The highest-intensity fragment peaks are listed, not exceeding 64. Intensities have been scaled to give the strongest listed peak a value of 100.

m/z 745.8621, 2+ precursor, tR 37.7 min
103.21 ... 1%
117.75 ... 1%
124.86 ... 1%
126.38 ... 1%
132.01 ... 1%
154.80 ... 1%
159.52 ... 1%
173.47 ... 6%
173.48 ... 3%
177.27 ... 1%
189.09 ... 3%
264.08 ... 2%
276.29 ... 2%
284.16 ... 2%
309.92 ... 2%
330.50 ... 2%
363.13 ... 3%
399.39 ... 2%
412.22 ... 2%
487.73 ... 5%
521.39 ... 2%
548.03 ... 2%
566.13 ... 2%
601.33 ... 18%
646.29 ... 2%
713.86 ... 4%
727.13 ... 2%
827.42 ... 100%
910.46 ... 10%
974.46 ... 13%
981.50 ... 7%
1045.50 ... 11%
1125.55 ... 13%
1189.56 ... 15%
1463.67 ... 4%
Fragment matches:
827.42,y7
601.33,y5
1189.56,y11
974.46,y8
1125.55,y11-CH4SO
1045.50,y9
910.46,y8-CH4SO
981.50,y9-CH4SO
487.73,y8^2
713.86,precursor-CH4SO^2
189.09,b2
363.13,internal-GSAM[+15.9949]
646.29,b7-H2O
284.16,b3-H2O
Matches:
1. TSLGSAM[+15.9949]PEPESLR | 90%
PTMs: oxidation on M7
Molecular formula: C61H103N17O24S
Precursor mass error: +0.9 ppm
Bond coverage: 6 of 13
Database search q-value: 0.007
Measured neutral mass: 1489.710 Da
Residues the ladder does not order: T1-S2, G4-S5, P8-E9, P10-R14

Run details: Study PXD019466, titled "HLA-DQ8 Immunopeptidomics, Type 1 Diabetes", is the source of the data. Species of origin: Homo sapiens. The peptides went into the measurement without being digested by a protease. Instrument: Orbitrap Fusion.